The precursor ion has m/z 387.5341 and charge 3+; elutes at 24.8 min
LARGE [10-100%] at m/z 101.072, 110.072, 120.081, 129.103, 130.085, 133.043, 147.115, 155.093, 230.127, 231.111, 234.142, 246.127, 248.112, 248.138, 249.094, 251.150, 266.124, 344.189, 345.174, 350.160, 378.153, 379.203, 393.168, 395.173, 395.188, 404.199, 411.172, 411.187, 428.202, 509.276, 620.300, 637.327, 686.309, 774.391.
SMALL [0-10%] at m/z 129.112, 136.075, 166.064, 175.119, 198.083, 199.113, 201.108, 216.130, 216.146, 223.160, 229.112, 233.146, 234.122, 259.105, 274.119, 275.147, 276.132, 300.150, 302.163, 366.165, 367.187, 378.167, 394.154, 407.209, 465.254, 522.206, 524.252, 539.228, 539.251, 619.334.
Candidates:
1. IC[Carbamidomethyl]LHQFQSK, probability 0.99
Chemical formula: C51H81N15O14S
Precursor mass error: -0.3 ppm
Matched intensity: 41%
Bonds covered: 7 of 8
Observed mass: 1159.580 Da
Annotated peaks:
110.072 → imm H
120.081 → imm F
129.103 → y1-H2O
130.085 → y1-NH3
133.043 → imm C(cam)
147.115 → y1
234.142 → y2
246.127 → a2
274.119 → b2
344.189 → y3-H2O
345.174 → y3-NH3
509.276 → y4
524.252 → y8(2+)
620.300 → y5-NH3
637.327 → y5
774.391 → y6

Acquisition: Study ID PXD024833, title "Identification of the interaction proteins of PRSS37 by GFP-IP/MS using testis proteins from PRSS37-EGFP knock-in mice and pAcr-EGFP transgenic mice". The sample was sourced from Mus musculus. Recorded for this sample: material: testis; genotype: pAcr-EGFP transgenic; extract: anti-GFP immunoprecipitation. The proteins had been digested by trypsin. Spectrometer: TripleTOF 5600.